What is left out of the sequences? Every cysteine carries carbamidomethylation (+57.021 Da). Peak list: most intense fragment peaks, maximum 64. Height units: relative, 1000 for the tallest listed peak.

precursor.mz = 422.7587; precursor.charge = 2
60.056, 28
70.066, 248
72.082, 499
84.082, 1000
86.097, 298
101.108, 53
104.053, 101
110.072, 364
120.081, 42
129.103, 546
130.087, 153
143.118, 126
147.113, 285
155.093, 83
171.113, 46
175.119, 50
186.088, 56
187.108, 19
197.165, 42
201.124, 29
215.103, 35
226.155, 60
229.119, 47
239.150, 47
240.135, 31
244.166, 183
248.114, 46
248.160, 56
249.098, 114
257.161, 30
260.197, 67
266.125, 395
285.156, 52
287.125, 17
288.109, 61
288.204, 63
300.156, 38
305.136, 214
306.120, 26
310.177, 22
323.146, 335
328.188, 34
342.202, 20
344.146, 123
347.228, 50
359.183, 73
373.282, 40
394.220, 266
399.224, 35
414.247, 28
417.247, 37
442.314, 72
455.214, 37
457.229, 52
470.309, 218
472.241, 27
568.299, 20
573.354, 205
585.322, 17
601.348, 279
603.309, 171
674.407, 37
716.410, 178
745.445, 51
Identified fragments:
72.082  immonium V
84.082  immonium K-NH3
101.108  immonium K
129.103  y1-H2O
130.087  y1-NH3
143.118  a2
147.113  y1
171.113  b2
248.160  y2
300.156  b3
347.228  y3
399.224  b4
414.247  p-NH3^2
674.407  y6
745.445  y7
Assignment: VAEVVVTK
Estimated confidence: 85%
Close rivals: KDVELLK (prob. 10%)
Elemental formula: C38H69N9O12 | Mass error: -4.4 ppm | Intensity explained: 37% | Bonds covered: 7 of 7 | Neutral mass: 843.503 Da | Residues the ladder does not order: none

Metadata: Material from Schistosoma mansoni was analysed. Recorded for this sample: material: esophageal fragment; time: adult, 45 days after mouse infection. Enzyme used for proteolysis: trypsin.